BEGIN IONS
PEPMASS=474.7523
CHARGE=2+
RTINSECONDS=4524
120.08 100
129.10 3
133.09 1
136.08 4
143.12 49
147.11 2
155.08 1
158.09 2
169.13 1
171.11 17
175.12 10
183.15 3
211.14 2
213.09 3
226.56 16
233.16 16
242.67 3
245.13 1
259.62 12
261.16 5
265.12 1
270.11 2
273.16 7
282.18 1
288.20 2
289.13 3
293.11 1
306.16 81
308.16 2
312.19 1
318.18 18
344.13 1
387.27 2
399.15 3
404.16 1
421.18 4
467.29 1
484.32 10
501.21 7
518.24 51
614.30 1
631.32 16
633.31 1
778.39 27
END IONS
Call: GLFLPDMR
Est. probability: 99%
Chemical formula: C43H69N11O11S; Theoretical neutral mass: 947.4899 Da; Precursor error: +0.2 ppm; Matched intensity: 86%; Bonds covered: 6 of 7; Protein: TIGR00153 family protein (Ferpe_1754, H9UE64); Stretches of unproven order: G1-L2
Fragment matches: 120.08 -> Imm-F, 143.12 -> a2, 158.09 -> y1-NH3, 171.11 -> b2, 175.12 -> y1, 183.15 -> int LP-CO, 211.14 -> int LP, 213.09 -> int PD, 233.16 -> int LF-CO, 259.62 -> y4++, 261.16 -> int LF, 289.13 -> y2-NH3, 306.16 -> y2, 318.18 -> b3, 344.13 -> int PDM, 404.16 -> y3-NH3, 421.18 -> y3, 501.21 -> y4-NH3, 518.24 -> y4, 631.32 -> y5, 778.39 -> y6

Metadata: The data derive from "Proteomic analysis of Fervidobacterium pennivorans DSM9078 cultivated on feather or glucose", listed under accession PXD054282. Source species: Fervidobacterium pennivorans DSM 9078. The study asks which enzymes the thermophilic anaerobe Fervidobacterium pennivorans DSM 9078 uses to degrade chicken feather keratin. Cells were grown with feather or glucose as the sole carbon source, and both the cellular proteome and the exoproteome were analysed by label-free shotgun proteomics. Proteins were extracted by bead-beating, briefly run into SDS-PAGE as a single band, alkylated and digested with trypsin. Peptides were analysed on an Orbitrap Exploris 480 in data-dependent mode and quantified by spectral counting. Experimental condition: strain: DSM 9078; genome: CP003260. Protease for the digest: trypsin. Instrument = Orbitrap Exploris 480.